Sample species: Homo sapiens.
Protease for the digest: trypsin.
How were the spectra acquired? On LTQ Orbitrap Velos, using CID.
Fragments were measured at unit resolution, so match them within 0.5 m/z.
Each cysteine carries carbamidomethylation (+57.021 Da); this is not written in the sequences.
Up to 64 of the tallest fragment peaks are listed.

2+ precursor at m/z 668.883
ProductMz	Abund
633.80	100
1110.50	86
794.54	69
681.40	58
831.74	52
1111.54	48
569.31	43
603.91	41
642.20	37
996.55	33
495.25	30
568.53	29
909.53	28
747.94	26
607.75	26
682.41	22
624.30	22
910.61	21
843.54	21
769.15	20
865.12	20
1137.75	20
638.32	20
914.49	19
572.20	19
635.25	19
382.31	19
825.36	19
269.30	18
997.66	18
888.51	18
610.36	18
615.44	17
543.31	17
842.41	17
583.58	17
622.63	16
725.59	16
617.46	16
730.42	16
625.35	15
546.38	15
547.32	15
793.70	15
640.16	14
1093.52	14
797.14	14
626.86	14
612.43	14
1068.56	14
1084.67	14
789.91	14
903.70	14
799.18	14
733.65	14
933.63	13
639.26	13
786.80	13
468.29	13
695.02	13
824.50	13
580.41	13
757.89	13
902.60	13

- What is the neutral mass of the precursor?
  By the relation M = (m/z − 1.00728) × 2, M is 1335.751 Da.

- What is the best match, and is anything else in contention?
  - LLNSDLGELINK(+8.01) (firm)

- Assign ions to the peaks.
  {"269.30": "y2", "382.31": "y3", "495.25": "y4", "543.31": "b5", "612.43": "y11^2+", "624.30": "y5", "638.32": "b6-H2O", "681.40": "y6", "682.41": "y6 13C", "794.54": "y7", "824.50": "b8-H2O", "825.36": "b8-NH3", "842.41": "b8", "909.53": "y8", "910.61": "y8 13C", "996.55": "y9", "997.66": "y9 13C", "1068.56": "b10", "1093.52": "y10-NH3", "1110.50": "y10", "1111.54": "y10 13C"}

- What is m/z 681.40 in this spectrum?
  The annotation at m/z 681.40 is y6, which stands for the last 6 residues (GELINK), charge 1+.